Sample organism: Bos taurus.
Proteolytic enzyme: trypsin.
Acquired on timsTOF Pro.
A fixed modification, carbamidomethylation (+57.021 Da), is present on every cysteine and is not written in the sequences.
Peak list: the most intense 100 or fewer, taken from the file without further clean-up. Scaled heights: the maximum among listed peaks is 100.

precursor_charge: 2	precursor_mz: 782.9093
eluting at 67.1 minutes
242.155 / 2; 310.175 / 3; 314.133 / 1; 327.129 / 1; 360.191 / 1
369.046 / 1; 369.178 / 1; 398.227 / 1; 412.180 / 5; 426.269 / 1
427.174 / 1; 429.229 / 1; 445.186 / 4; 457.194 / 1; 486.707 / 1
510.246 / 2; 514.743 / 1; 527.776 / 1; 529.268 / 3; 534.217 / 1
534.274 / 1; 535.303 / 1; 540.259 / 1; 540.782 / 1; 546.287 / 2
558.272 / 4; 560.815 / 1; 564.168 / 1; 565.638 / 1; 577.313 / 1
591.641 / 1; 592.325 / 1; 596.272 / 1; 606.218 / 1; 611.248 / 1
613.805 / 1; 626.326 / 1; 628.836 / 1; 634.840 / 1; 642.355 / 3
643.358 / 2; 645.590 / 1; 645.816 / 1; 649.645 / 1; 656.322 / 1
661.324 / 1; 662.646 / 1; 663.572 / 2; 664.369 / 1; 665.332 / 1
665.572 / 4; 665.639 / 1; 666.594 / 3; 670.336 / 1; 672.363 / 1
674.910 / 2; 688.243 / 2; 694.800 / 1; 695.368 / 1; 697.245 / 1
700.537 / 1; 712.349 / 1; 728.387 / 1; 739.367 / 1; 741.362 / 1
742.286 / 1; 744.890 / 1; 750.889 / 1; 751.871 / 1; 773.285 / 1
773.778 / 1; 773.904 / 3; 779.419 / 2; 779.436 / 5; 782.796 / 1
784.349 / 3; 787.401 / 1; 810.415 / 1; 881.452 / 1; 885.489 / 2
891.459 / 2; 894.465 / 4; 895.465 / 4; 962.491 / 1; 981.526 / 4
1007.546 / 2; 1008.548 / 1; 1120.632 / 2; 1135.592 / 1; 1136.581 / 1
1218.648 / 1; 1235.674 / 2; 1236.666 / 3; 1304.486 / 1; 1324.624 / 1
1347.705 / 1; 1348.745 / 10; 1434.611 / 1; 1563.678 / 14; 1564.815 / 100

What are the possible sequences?
SEIDLLDIRAEYK
Chance of being right: 0.99

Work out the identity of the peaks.
- y2+, 310.175
- b4-H2O+, 427.174
- b4+, 445.186
- y4+, 510.246
- b5-H2O+, 540.259
- b5+, 558.272
- y9++, 560.815
- parent-H2O++, 773.904
- y6+, 779.436
- b8-H2O+, 881.452
- y7+, 894.465
- y7+ isotope, 895.465
- y8+, 1007.546
- y8+ isotope, 1008.548
- y9+, 1120.632
- y10-NH3+, 1218.648
- y10+, 1235.674
- y11+, 1348.745
- parent+, 1564.815

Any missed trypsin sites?
The missed-cleavage count is 1, with no cut after R9.